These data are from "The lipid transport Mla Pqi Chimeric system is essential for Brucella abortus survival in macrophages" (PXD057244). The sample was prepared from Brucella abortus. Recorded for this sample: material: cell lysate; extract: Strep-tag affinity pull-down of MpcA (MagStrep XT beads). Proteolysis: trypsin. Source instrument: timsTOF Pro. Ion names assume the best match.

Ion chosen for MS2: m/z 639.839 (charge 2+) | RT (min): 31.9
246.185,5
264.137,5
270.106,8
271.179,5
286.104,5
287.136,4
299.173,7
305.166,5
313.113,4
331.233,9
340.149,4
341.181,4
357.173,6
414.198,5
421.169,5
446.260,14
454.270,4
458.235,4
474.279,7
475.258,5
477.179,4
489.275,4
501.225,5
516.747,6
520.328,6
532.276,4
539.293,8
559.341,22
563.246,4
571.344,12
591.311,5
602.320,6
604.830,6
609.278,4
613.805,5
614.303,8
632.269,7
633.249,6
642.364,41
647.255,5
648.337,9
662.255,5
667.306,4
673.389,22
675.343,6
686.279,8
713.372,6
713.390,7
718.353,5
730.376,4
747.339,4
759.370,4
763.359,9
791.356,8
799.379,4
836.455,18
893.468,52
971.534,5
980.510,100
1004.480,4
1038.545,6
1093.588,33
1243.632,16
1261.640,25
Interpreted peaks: y3 (331.233), y4 (446.260), y5 (559.341), y6 (673.389), y7 (836.455), y8 (893.468), y9 (980.510), y10 (1093.588), b3 (299.173), y11-H2O++ (602.320), a3 (271.179)
Best hit: GQLSGYNIDLAK, very strong, 99%
Modified residues: none
Elemental formula: C56H91N15O19
Calculated monoisotopic mass: 1277.6616 Da
Backbone bonds with an ion: 8 of 11
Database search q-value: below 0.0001
Species: Brucella abortus
Measured neutral mass: 1277.663 Da